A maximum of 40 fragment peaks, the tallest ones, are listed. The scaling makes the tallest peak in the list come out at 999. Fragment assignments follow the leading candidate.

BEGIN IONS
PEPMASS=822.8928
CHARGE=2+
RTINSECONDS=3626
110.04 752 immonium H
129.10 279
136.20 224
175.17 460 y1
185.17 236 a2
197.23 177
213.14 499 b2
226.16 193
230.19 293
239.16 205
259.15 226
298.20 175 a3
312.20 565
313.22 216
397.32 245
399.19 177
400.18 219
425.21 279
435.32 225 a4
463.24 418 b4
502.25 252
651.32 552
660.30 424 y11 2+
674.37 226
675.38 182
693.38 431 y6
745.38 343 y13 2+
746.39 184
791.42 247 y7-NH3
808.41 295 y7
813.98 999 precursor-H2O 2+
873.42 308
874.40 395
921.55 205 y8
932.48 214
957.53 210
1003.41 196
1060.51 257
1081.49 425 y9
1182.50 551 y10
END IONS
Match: [Delta:H(2)C(2)]-EGIHTC[Carbamidomethyl]LDTNGFVR
Reliability: fair
Measured neutral mass: 1643.771 Da

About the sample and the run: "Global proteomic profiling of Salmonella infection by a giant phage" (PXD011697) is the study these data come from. Derived from Salmonella phage SPN3US. The sample: material: cells; medium: M9CA medium with glucose. The protease here was trypsin. Acquisition instrument: Orbitrap Fusion Lumos. Low-resolution MS/MS; allow 0.5 m/z on fragment masses.